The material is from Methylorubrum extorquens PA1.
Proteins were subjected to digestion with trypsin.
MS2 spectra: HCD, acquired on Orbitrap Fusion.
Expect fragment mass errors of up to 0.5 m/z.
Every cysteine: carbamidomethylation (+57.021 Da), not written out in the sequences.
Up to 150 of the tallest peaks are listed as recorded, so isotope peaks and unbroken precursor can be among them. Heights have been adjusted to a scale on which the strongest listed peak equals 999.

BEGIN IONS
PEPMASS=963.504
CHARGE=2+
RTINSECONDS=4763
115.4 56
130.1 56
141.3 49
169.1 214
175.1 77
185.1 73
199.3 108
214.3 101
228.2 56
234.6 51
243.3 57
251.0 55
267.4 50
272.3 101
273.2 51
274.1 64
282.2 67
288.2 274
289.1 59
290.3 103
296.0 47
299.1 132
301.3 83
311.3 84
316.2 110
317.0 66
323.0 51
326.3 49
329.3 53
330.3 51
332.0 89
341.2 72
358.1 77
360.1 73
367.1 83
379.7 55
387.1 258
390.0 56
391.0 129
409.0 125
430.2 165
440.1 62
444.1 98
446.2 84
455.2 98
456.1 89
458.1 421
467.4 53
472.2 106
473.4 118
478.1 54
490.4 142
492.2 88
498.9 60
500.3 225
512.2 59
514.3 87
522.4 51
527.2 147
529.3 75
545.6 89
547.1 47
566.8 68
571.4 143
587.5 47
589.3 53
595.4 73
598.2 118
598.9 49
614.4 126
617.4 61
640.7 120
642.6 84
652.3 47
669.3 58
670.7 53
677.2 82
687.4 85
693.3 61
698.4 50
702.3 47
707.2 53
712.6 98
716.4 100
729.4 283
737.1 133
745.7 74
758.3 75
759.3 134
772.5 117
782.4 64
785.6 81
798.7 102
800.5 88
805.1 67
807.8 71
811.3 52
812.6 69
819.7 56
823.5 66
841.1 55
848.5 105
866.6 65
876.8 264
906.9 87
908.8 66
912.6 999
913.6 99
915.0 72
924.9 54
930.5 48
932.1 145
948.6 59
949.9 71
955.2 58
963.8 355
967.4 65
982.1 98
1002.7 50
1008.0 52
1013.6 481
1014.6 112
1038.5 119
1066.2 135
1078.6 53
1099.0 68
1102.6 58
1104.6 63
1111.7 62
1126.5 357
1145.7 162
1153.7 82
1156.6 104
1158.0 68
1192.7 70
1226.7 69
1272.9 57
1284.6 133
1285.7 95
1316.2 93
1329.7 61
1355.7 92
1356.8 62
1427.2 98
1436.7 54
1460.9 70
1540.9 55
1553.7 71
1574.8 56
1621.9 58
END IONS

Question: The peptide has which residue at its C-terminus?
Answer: Arginine, written R.

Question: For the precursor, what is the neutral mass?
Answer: Applying (m/z − 1.00728) × 2 yields 1924.993 Da.

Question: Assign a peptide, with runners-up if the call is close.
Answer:
1. ALPAFAASALTPEGEPDIR (0.99)

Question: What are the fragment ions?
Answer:
m/z 912.6: y8
m/z 1013.6: y9
m/z 1126.5: y10
m/z 729.4: b8
m/z 288.2: y2
m/z 500.3: y4 or b5
m/z 571.4: b6
m/z 1284.6: y12
m/z 614.4: a7
m/z 1285.7: y12 iso1
m/z 1355.7: y13
m/z 800.5: b9
m/z 642.6: b7
m/z 175.1: y1
m/z 185.1: b2
m/z 282.2: b3
m/z 1111.7: b12
m/z 1356.8: y13 iso1